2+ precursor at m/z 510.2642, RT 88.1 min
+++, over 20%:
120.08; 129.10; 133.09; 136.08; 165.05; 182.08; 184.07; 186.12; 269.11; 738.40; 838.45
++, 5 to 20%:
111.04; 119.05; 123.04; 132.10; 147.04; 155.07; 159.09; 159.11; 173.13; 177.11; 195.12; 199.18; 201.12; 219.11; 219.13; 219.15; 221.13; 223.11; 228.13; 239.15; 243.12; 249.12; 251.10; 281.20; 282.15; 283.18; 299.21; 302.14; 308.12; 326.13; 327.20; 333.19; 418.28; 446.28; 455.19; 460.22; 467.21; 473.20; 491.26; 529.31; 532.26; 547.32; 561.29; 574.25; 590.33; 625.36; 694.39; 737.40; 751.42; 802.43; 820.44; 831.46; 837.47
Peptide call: GKIFTFGSY
Assignment confidence: 0.99
Molecular formula: C50H70N10O13 | Error: +1.4 ppm | Bond coverage: 7 of 8 | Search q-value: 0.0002 | Measured neutral mass: 1018.514 Da | Order not fixed by the main ion series: G1-K2
Explained peaks: {"182.08": "y1", "269.11": "y2", "326.13": "y3", "473.20": "y4", "574.25": "y5", "186.12": "b2", "299.21": "b3", "446.28": "b4", "547.32": "b5", "694.39": "b6", "751.42": "b7", "838.45": "b8", "251.10": "y2-18", "308.12": "y3-18", "455.19": "y4-18", "281.20": "b3-18", "529.31": "b5-18", "820.44": "b8-18", "418.28": "a4", "221.13": "internal FT-28", "249.12": "internal FT", "120.08": "imm. F", "136.08": "imm. Y"}
Probable co-eluting peptide: GKFASVFVY (2+, m/z 509.27): b3 333.19, b5 491.26, b6 590.33, b7 737.40

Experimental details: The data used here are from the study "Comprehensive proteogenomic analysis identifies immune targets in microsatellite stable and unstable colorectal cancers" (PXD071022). The sample derives from Homo sapiens. Conditions of this sample: material: primary tumor tissue (colon); clinical group: colorectal adenocarcinoma; extract: HLA class I peptides (W6/32 immunoprecipitation). No enzymatic digestion preceded the measurement of these peptides. Mass spectrometer: Orbitrap Ascend.